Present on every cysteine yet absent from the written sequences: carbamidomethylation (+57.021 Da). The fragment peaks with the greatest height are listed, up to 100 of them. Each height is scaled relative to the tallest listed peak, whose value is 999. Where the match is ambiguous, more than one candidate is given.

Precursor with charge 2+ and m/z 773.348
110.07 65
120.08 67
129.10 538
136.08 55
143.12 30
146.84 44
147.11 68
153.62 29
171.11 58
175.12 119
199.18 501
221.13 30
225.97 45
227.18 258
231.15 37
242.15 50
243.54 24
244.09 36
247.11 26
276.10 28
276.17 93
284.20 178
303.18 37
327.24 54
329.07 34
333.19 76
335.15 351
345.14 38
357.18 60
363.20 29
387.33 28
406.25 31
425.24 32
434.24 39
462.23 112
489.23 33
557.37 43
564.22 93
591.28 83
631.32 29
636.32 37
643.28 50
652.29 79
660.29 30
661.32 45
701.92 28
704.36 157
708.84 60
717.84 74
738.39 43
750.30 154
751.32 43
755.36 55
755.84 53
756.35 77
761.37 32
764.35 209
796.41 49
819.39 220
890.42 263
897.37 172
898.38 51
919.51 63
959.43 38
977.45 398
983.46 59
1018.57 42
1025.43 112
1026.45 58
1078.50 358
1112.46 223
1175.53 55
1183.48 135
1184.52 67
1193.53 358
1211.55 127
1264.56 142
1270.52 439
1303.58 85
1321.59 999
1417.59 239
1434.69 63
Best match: KFSASQFWNDCR - firm
Mods: only the fixed ones | Matched intensity: 36% | Backbone bonds with an ion: 10 of 11 | Observed mass: 1544.681 Da | Residues whose order the peaks leave open: N9-D10
Fragment ions: F immonium (120.08), y1 (175.12), b2 (276.17), y2 (335.15), b3 (363.20), a4 (406.25), b4 (434.24), y4 (564.22), b6-H2O (631.32), y5 (750.30), prec-H2O^2+ (764.35), b7 (796.41), y6 (897.37), y7 (1025.43), b9-H2O (1078.50), y8 (1112.46), y9 (1183.48), b10-H2O (1193.53), b10 (1211.55), y10 (1270.52), y11 (1417.59)

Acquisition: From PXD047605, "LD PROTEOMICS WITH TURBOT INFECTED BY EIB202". The biological material was derived from Scophthalmus maximus. Digestion of the proteins employed trypsin. The spectra come from Q Exactive HF, and fragmentation was by HCD.